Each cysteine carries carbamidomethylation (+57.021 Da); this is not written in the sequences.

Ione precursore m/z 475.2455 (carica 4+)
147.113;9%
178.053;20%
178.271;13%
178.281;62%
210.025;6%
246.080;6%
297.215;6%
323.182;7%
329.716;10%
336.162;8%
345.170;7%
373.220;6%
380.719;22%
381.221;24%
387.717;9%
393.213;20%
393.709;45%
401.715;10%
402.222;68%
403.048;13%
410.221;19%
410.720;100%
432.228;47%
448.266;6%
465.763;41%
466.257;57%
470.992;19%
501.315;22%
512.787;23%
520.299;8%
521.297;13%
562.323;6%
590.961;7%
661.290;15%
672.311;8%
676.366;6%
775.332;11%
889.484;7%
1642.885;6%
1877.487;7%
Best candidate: SDRSTNNVERHTPRTK
How sure: probable, 90%
Modifications: none
Monoisotopic mass: 1896.9514 Da
Share of listed intensity explained: 15%
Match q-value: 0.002
From protein: Rho GTPase-activating protein 29 (ARHGAP29, Q52LW3)
Taxon: Homo sapiens
Peak labels:
512.79 y8^2
501.32 y4
470.99 precursor-NH3^4
661.29 b6
775.33 b7
147.11 y1
448.27 y7^2
562.32 y9^2
676.37 y11^2

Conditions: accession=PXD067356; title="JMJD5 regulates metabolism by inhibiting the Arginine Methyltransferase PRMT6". The study's record names Homo sapiens and Mus musculus. Conditions of this sample: genotype: JMJD5 wild type. Proteolytic enzyme: trypsin. Acquired on Orbitrap Fusion Lumos with HCD.